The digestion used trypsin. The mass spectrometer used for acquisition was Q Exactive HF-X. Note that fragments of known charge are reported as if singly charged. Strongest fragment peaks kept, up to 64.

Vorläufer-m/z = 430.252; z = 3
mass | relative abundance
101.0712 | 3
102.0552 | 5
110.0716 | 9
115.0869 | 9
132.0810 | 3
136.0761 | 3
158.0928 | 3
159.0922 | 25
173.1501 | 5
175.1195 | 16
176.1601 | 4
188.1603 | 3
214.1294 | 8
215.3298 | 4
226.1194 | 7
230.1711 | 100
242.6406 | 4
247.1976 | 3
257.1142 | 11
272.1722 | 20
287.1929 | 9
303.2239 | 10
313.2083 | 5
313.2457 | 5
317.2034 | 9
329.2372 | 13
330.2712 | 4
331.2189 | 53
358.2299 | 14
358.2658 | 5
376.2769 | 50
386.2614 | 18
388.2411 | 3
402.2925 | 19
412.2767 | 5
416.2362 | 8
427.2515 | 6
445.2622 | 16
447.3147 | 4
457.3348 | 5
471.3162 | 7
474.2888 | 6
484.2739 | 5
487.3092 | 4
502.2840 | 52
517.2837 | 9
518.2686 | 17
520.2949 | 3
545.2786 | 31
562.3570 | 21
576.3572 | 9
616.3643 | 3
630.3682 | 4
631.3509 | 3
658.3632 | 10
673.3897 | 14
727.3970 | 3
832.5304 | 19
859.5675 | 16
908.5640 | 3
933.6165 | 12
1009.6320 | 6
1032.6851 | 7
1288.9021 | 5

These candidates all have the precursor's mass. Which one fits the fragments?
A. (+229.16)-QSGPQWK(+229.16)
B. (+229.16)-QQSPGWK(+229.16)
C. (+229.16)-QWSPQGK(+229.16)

A fits best. b and y ion matches: 6 for A, 4 for B and 3 for C.

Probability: 0.98
Fragment assignments: 376.2769 [y1 +K(+229.16)]; 562.3570 [y2 +W]; 358.2299 [b1 +(+229.16)-Q]; 445.2622 [b2 +S]; 502.2840 [b3 +G]; 727.3970 [b5 +PQ]; 358.2658 [y1-18]; 673.3897 [y3-17]; 427.2515 [b2-18]; 484.2739 [b3-18]; 474.2888 [a3]; 101.0712 [immonium Q]; 159.0922 [immonium W]; 230.1711 [whole tag]